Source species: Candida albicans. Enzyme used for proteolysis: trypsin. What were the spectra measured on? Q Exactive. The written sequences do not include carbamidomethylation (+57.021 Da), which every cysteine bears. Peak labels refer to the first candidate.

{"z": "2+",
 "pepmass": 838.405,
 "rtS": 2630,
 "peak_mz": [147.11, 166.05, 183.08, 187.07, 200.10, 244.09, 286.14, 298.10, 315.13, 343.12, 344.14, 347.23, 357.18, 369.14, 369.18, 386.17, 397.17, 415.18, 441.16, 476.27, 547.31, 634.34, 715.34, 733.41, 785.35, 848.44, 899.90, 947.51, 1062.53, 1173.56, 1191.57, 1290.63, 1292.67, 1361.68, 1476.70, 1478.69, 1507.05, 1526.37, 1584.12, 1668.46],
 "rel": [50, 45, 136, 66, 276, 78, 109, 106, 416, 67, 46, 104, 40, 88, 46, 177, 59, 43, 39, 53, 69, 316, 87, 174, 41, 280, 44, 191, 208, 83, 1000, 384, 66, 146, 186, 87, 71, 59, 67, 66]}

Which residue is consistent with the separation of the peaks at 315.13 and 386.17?
A difference of 71.04 is observed; it matches alanine (A), residue mass 71.04.

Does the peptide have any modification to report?
Negative.

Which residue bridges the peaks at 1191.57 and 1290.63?
Spacing 99.06 -> valine (V), residue mass 99.07.

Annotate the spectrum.
y1 +K (147.11), y3 +SI (347.23), y4 +E (476.27), y5 +A (547.31), y6 +S (634.34), y7 +V (733.41), y8 +D (848.44), y9 +V (947.51), y10 +D (1062.53), y11 +E (1191.57), y12 +V (1290.63), y13 +A (1361.68), y14 +D (1476.70), b2 +AQ (200.10), b3 +D (315.13), b4 +A (386.17), y11-H2O (1173.56), b2-NH3 (183.08), b3-NH3 (298.10), b4-NH3 (369.14), internal DA (187.07), internal QD (244.09), internal DAV (286.14), internal VED (344.14), internal DAVE (415.18)

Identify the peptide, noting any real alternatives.
AQDAVEDVDVSAESIK - high, 99%

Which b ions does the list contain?
b2, b3 and b4.